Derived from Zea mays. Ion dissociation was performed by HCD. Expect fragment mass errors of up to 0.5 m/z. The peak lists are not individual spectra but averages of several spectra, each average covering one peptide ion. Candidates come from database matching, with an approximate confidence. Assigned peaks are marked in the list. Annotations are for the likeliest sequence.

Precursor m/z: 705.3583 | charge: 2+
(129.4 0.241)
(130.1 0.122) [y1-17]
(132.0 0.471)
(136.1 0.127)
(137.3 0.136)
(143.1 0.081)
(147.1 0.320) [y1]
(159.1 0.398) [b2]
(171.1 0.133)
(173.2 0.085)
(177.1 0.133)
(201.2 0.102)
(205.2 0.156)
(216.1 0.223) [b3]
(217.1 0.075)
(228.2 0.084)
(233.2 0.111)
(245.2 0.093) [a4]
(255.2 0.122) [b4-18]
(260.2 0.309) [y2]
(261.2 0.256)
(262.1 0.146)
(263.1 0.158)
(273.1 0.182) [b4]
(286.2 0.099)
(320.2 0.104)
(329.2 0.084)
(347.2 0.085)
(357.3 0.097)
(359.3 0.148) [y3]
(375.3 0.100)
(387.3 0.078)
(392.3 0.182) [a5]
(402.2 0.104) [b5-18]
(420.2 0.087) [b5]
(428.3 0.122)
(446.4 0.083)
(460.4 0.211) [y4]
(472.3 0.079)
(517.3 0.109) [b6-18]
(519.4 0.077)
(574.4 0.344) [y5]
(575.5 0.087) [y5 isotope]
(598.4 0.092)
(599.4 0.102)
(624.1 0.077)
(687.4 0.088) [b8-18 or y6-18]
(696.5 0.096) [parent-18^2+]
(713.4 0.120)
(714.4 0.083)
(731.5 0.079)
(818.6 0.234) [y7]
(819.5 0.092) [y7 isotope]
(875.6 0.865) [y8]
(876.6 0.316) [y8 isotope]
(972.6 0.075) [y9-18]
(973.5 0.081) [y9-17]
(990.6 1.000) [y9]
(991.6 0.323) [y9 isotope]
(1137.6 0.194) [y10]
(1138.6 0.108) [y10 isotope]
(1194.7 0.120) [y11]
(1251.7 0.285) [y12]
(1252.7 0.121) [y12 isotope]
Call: SAGGFDGLMNTVIK
How sure: firm, 99%
Other contenders: none in contention
Formula: C61H100N16O20S
Monoisotopic mass: 1408.7021 Da
Explained intensity: 63%
Bonds covered: 11 of 13